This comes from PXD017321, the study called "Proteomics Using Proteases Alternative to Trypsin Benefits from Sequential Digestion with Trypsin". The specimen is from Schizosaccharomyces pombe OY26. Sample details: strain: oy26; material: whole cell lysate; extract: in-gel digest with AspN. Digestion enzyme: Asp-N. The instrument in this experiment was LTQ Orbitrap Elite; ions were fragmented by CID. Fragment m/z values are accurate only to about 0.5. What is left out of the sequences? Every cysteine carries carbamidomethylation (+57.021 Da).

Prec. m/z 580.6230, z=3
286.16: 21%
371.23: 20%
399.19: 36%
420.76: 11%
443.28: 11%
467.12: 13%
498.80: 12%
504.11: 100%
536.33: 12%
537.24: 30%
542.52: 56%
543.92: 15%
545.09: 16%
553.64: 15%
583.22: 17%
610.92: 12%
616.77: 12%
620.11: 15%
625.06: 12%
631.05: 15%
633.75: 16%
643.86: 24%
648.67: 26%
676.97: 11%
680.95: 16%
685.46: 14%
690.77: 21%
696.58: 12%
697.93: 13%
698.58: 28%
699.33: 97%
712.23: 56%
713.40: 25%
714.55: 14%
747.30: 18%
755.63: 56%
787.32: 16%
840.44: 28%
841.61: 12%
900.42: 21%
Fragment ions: 420.76: y6^2, 504.11: y11^3, 542.52: y12^3, 583.22: y4, 699.33: y10^2, 712.23: y5, 713.40: y5+i, 755.63: y11^2, 787.32: b6, 840.44: y6, 841.61: y6+i, 900.42: b7
Sequences that fit:
1) DDITRWLKENRYM (0.99)
Mods: none
Elemental formula: C76H118N22O23S
Monoisotopic mass: 1738.8461 Da
Precursor mass error: +0.6 ppm
Explained intensity: 51%
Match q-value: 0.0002
Source protein: Aminopeptidase 1 (ape1, Q9USX1)
Protein positions: 870-882
Protein's organism: Schizosaccharomyces pombe
Order not fixed by the main ion series: T4-W6, N10-M13